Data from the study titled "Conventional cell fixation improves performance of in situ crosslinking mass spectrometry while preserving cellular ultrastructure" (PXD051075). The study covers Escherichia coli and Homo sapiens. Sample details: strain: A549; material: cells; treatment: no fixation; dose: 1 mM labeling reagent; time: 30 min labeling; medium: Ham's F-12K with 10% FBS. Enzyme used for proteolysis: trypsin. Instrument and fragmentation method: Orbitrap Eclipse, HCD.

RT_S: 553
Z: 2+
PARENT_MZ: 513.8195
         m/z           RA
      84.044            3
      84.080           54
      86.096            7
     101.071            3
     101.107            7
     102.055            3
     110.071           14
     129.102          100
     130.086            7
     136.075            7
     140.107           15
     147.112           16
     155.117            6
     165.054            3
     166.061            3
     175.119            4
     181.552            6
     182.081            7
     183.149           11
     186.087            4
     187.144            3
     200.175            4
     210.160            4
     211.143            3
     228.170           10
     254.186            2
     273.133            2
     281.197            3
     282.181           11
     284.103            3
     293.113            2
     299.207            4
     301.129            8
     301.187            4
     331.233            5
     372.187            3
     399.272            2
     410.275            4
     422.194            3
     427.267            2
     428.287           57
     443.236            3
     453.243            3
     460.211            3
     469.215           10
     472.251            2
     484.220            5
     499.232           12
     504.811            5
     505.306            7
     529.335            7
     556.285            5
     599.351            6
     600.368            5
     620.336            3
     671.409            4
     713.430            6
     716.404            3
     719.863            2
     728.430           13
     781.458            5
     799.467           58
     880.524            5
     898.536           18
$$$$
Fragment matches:
- 147.112: y1 +K
- 331.233: y2 +K(+56.03)
- 428.287: y3 +P
- 529.335: y4 +T
- 600.368: y5 +A
- 671.409: y6 +A
- 728.430: y7 +G
- 799.467: y8 +A
- 898.536: y9 +V
- 228.170: b2 +KV
- 299.207: b3 +A
- 427.267: b5 +GA
- 599.351: b7 +AT
- 880.524: b9 +PK(+56.03)
- 129.102: y1-H2O
- 130.086: y1-NH3
- 410.275: y3-H2O
- 781.458: y8-H2O
- 210.160: b2-H2O
- 211.143: b2-NH3
- 281.197: b3-H2O
- 282.181: b3-NH3
- 101.107: a1
- 200.175: a2
- 399.272: a5
- 504.811: p-H2O^2+
- 505.306: p-NH3^2+
- 84.080: imm(K-NH3)
Putative peptide: KVAGAATPK(+56.03)K
Conf.: probable, 90%
PTMs: propionylation on K9 | Explained intensity: 70% | Bond coverage: 9 of 9 | Source protein: Histone H1.3 (H1-3, P16402) | Location: 141-150